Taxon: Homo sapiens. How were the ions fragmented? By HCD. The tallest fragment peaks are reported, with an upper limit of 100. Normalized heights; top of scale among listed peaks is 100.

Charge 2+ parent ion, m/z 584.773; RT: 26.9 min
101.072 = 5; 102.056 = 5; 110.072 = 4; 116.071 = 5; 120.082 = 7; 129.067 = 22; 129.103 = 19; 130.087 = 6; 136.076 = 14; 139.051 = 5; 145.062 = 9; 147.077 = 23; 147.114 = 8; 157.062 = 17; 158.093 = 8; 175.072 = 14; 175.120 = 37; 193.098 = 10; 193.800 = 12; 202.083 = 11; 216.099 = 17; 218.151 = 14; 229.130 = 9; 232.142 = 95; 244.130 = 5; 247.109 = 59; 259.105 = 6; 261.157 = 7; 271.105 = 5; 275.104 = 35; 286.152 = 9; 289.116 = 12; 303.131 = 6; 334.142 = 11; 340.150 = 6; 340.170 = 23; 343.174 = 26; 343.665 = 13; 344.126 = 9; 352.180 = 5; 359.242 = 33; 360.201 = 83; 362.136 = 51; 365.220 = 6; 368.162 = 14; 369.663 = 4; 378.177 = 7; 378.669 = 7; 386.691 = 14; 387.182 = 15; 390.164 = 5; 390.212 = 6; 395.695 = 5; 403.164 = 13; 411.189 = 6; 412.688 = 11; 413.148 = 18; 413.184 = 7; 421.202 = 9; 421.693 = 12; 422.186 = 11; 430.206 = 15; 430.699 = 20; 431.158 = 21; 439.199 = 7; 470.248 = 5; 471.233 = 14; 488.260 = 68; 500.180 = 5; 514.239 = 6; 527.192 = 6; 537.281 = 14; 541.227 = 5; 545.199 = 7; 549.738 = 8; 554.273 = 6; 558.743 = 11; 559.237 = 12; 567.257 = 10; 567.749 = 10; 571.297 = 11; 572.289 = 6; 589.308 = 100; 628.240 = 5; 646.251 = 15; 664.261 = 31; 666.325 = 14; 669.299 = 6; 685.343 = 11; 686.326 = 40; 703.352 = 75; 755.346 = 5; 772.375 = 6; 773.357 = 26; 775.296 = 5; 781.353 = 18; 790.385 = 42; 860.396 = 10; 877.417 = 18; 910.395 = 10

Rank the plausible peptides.
QYSSNTQQGR (prob. 99%)

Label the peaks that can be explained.
a(1) at 101.072, immonium Y at 136.076, int(SS-CO) at 147.077, int(SS-H2O) at 157.062, y(1)-NH3 at 158.093, int(SS) at 175.072, y(1) at 175.120, int(SN) at 202.083, int(NT) at 216.099, y(2) at 232.142, int(SSN-H2O) at 271.105, b(2)-NH3 at 275.104, y(5)-H2O++ at 286.152, int(SSN) at 289.116, int(SNT) at 303.131, y(3)-NH3 at 343.174, y(6)-NH3++ at 343.665, y(6)++ at 352.180, y(3) at 360.201, b(3)-NH3 at 362.136, y(7)-H2O++ at 386.691, y(7)-NH3++ at 387.182, int(SSNT) at 390.164, y(7)++ at 395.695, y(8)-H2O++ at 430.206, y(8)-NH3++ at 430.699, y(4)-H2O at 470.248, y(4)-NH3 at 471.233, y(4) at 488.260, y(5)-H2O at 571.297, y(5) at 589.308, b(6)-NH3 at 664.261, y(6)-H2O at 685.343, y(6)-NH3 at 686.326, y(6) at 703.352, y(7)-H2O at 772.375, y(7)-NH3 at 773.357, y(7) at 790.385, y(8)-NH3 at 860.396, y(8) at 877.417

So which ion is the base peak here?
m/z 589.308 is labelled y(5), which refers to the last 5 residues (TQQGR), charge 1+.

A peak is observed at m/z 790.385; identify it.
The signal at m/z 790.385 is annotated y(7): the last 7 residues (SNTQQGR), charge 1+.

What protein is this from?
Alpha-amylase 1A (AMY1A, P0DUB6), residues 16 to 25; the same sequence is also encoded elsewhere (other genes: 2).